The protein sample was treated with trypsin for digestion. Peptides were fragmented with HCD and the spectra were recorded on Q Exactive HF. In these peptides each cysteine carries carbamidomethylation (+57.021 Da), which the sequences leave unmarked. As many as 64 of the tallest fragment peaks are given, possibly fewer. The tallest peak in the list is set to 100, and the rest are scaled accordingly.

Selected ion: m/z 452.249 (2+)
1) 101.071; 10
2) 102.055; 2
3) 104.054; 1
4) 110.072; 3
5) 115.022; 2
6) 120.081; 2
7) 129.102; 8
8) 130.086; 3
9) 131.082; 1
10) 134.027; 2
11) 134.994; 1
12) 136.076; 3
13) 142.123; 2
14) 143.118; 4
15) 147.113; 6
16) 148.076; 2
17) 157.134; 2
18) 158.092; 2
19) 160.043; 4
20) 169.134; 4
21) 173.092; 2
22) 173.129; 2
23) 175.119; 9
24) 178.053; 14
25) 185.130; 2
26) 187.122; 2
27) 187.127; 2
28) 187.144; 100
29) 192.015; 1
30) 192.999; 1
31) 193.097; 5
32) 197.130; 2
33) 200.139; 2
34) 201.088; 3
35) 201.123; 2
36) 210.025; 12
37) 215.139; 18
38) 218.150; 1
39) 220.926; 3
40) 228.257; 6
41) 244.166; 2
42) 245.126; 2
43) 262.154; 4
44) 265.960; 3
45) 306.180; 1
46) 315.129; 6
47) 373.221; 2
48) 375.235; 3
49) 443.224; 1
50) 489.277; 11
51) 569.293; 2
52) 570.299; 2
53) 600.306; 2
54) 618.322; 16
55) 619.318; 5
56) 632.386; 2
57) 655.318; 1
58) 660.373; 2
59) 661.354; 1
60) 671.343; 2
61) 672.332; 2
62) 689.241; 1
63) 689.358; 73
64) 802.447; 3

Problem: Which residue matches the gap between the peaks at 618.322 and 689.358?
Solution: The residue mass of alanine (A) is 71.037, which matches the gap of 71.036.

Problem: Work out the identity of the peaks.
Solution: y1 +R 175.119 | y2 +S 262.154 | y3 +I 375.235 | y4 +N 489.277 | y5 +E 618.322 | y6 +A 689.358 | y7 +L 802.447 | b2 +TL 215.139 | y1-NH3 158.092 | y2-NH3 245.126 | y5-H2O 600.306 | y6-H2O 671.343 | y6-NH3 672.332 | b2-H2O 197.130 | a2 187.144 | internal LA-CO 157.134 | internal AE-CO 173.092 | internal IS-CO 173.129 | internal LA 185.130 | internal AE 201.088 | internal IS 201.123 | internal AEN 315.129 | E immonium 102.055

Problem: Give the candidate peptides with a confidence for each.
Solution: TLAENISR
Conf.: 99%
Other candidates: none found